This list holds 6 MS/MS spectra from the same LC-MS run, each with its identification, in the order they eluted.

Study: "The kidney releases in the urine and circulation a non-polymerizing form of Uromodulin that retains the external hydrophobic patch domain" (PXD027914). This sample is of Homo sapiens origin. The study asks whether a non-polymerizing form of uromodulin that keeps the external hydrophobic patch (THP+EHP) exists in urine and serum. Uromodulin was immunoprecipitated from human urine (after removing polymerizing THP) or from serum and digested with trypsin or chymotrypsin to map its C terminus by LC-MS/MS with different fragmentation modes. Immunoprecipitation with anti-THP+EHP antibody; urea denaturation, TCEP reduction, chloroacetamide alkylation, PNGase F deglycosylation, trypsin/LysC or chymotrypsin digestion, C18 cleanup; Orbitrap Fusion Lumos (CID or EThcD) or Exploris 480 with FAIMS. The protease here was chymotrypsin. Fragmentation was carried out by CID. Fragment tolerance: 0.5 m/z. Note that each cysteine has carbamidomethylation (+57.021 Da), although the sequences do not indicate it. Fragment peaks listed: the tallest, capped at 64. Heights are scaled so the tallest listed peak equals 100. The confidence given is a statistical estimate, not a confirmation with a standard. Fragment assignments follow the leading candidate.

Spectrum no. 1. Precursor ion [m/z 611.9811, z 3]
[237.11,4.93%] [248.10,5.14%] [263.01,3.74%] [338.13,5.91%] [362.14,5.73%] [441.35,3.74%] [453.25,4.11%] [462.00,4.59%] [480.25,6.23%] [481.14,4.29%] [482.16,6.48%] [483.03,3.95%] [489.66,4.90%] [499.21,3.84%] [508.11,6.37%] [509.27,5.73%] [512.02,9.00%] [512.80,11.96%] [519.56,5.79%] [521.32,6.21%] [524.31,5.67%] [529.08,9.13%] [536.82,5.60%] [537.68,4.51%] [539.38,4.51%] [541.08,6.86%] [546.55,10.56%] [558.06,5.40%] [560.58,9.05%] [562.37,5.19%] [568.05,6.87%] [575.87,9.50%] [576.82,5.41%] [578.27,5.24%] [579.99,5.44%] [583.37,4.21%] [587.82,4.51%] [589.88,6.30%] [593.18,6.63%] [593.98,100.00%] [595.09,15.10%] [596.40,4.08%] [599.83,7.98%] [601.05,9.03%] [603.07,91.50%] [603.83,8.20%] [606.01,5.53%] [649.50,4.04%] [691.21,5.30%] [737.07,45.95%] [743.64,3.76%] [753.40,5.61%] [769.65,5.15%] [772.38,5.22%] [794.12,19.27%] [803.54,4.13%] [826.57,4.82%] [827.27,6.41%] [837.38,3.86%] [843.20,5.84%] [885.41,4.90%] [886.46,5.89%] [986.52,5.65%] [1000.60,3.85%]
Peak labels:
ion	m/z
y11++	603.07
y14++ +PGI	737.07
y15++ +N	794.12
b2+ +CS	248.10
b3+ +N	362.14
Plausible peptides:
1. CSNPGIPIGTRKVGSQY - high
Residues whose order the peaks leave open: C1-S2, P4-I6, P7-Y17

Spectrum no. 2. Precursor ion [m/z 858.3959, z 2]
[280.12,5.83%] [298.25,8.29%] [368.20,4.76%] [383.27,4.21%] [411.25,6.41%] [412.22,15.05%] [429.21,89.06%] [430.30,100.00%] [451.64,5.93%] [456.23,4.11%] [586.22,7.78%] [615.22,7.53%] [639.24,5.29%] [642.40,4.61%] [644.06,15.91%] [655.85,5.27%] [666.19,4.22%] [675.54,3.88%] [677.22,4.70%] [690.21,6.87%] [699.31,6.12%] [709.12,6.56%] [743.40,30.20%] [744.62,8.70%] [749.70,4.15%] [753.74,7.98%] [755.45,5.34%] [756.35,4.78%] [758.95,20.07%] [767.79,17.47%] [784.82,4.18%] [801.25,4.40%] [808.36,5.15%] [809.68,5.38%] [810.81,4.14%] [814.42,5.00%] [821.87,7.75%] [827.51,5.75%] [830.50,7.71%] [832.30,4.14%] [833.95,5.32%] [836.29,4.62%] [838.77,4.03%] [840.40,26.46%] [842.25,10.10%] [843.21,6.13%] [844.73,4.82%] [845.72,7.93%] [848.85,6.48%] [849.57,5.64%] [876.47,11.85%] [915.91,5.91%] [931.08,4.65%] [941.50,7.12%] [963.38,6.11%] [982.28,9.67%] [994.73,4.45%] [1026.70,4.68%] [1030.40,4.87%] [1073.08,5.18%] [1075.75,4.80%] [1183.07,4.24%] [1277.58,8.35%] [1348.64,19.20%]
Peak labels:
ion	m/z
y2+ +WY	368.20
y7+	840.40
b6+	690.21
b8+ +SV	876.47
b9+ +S	963.38
b12+ +SNL	1277.58
b13+ +A	1348.64
b14++ +W	767.79
b14-H2O++	758.95
Plausible peptides:
1. SCRASQSVSSNLAWY - very high
Residues whose order the peaks leave open: S1-Q6, S7-V8, S10-L12

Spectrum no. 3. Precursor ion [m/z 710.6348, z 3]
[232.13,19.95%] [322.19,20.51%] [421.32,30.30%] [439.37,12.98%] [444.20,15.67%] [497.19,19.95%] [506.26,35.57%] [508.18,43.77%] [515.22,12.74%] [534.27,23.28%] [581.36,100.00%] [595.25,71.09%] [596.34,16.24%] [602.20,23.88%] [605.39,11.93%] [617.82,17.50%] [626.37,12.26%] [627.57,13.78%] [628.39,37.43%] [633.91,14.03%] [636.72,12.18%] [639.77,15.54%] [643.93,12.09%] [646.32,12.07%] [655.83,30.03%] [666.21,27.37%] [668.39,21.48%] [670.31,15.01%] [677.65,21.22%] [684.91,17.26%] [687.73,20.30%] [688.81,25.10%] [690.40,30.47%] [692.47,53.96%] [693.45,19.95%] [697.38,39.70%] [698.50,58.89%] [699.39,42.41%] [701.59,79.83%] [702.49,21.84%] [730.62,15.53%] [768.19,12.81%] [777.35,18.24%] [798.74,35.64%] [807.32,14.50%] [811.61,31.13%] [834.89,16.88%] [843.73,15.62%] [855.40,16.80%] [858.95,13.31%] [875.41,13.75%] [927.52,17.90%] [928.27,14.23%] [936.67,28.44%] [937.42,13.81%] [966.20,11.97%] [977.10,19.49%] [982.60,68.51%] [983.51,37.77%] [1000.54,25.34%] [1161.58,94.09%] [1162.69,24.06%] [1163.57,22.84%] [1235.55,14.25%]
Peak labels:
ion	m/z
y2+ +RF	322.19
y4+ +GE	508.18
y5+ +S	595.25
y8++ +DDW	506.26
y10++ +ED	628.39
y14++	843.73
y16++ +GE	936.67
b5+	444.20
b6+ +A	515.22
b7+ +S	602.20
b9+ +IC	875.41
b12++ +EDD	617.82
b14++ +DW	768.19
b15++ +S	811.61
b18++ +GER	982.60
b6-H2O+	497.19
b8-H2O+	697.38
b13-H2O++	666.21
y5+ 13C	596.34
Plausible peptides:
1. SAVGEASICEDDDWSGERF - high
Residues whose order the peaks leave open: S1-V3, G4-E5, I8-C9, E10-D11, D13-W14, G16-E17

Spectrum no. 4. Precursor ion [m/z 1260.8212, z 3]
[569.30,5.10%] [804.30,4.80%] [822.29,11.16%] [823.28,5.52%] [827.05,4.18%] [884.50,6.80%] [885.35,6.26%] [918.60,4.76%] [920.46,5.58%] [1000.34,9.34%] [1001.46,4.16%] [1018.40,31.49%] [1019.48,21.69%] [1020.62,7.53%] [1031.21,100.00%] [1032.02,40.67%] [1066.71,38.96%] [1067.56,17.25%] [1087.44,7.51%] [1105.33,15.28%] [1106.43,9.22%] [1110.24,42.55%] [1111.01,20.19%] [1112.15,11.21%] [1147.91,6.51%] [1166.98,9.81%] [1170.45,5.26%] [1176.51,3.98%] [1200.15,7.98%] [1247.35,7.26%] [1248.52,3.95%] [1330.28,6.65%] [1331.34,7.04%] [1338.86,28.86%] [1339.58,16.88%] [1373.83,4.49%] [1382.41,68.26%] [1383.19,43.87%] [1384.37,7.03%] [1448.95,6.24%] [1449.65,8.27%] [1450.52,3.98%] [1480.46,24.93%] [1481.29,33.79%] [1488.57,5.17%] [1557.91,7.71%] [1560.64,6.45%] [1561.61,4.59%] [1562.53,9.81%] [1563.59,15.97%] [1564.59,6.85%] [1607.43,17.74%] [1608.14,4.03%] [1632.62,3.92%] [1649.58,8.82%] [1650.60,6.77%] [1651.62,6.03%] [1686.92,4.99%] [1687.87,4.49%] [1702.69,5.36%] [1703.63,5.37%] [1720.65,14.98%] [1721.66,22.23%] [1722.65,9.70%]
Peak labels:
ion	m/z
y5+	569.30
y10+	1170.45
y13+ +SAC	1488.57
y18++	1031.21
y19++ +A	1066.71
y20++ +S	1110.24
y24++	1338.86
y25++ +S	1382.41
y27++ +PV	1480.46
b7+	822.29
b9+ +PV	1018.40
b10+ +S	1105.33
b13+ +CPS	1449.65
b14+ +L	1562.53
b15+ +S	1649.58
b16+ +A	1720.65
b30++	1686.92
b7-H2O+	804.30
b9-H2O+	1000.34
b10-H2O+	1087.44
b11-H2O+	1247.35
b16-H2O+	1702.69
b7+ 13C	823.28
b9-H2O+ 13C	1001.46
b9+ 13C	1019.48
b10+ 13C	1106.43
b11-H2O+ 13C	1248.52
b13+ 13C	1450.52
b15+ 13C	1650.60
b16-H2O+ 13C	1703.63
Plausible peptides:
1. ELCGDSCPVSCPSLSAPEGCESACREGCVCDAGF - high
Residues whose order the peaks leave open: E1-C7, P8-V9, C11-S13, P17-E21, S22-C24, R25-V29, D31-F34

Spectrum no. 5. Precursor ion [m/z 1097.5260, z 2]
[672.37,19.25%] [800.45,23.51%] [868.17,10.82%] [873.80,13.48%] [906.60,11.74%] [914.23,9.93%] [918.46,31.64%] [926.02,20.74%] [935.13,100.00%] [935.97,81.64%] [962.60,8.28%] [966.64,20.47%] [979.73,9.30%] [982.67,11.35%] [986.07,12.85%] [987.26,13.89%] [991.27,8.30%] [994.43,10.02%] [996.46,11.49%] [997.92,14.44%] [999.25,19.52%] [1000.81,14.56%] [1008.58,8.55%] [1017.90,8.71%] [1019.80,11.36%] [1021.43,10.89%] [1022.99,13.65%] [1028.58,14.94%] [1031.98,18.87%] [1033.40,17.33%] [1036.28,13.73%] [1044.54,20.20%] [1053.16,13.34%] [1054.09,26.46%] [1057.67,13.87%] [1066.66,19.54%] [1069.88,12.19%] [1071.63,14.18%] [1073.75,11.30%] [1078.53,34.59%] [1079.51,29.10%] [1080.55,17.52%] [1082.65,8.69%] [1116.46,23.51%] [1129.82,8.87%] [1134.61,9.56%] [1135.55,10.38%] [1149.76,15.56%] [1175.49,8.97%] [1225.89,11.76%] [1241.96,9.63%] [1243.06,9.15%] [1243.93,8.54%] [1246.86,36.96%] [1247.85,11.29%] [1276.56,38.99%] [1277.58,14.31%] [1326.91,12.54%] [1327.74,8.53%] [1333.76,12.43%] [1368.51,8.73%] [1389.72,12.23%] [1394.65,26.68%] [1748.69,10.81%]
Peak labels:
ion	m/z
y10+	1116.46
y11+ +C	1276.56
y12+ +L	1389.72
b10+	1078.53
b11+ +P	1175.49
b13+ +TG	1333.76
y8+ or b9+	918.46
b10+ 13C	1079.51
y11+ 13C	1277.58
Plausible peptides:
1. HADPDLGVLCPTGCQLQEAL - high
Residues whose order the peaks leave open: H1-V8, T12-G13, C14-L20

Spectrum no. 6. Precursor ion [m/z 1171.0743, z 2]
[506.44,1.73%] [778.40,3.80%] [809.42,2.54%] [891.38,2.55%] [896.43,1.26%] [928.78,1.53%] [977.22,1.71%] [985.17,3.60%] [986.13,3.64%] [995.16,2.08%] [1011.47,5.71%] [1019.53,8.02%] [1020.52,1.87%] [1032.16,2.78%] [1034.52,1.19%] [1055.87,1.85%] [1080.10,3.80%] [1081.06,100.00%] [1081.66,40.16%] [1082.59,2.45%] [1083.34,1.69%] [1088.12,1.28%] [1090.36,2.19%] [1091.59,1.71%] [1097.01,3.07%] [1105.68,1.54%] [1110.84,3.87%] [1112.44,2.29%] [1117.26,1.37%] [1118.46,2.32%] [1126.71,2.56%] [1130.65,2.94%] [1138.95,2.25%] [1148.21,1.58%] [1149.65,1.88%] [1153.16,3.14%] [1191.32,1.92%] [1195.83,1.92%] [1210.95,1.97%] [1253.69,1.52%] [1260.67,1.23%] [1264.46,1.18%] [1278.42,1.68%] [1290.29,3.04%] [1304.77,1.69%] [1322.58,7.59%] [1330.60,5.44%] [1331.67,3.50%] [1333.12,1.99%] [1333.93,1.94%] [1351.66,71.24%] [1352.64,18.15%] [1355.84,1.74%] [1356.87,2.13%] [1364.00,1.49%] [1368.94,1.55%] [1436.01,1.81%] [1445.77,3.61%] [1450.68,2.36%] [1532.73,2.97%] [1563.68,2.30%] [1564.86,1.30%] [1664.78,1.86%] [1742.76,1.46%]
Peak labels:
ion	m/z
y7+	778.40
y8+ +I	891.38
y9+ +Q	1019.53
y10+ +V	1118.46
y12+ +PD	1330.60
y13+ +D	1445.77
y14+ +S	1532.73
b9+	809.42
b11+ +SD	1011.47
b14+ +PDV	1322.58
b15+ +Q	1450.68
b16+ +I	1563.68
b17+ +T	1664.78
y9+ 13C	1020.52
y12+ 13C	1331.67
b16+ 13C	1564.86
Plausible peptides:
1. TAGPQGSPLSDPDVQITGNNIM(+15.99)L - high
Residues whose order the peaks leave open: T1-L9, P12-D13, G18-L23